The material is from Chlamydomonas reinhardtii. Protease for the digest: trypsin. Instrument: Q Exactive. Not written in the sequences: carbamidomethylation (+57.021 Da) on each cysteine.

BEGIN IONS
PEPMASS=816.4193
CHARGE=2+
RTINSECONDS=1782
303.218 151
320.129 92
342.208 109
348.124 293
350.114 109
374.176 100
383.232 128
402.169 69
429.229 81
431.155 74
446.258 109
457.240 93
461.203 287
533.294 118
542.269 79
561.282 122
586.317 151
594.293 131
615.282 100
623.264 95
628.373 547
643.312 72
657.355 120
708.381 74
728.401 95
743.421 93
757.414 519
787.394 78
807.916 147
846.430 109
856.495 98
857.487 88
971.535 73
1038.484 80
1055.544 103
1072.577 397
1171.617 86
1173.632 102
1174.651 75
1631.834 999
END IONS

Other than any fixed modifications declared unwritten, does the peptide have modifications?
No.

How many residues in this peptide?
Residues: 14.

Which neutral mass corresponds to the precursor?
The neutral mass is 1630.824 Da, from (m/z − 1.00728) × 2.

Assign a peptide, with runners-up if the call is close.
SMELVTDVEPEVRK
Posterior probability: 99%

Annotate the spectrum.
1631.834 [p]; 628.373 [y5]; 757.414 [y6]; 1072.577 [y9]; 348.124 [b3]; 461.203 [b4]; 303.218 [y2]; 586.317 [y10 2+]; 807.916 [p-NH3 2+]; 1055.544 [y9-NH3]; 374.176 [int. MEL]; 856.495 [y7]; 320.129 [a3]; 1171.617 [y10]; 542.269 [b5-H2O]; 971.535 [y8]; 643.312 [b6-H2O]

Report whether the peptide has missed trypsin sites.
Missed cleavages: 1; C-terminal to R13.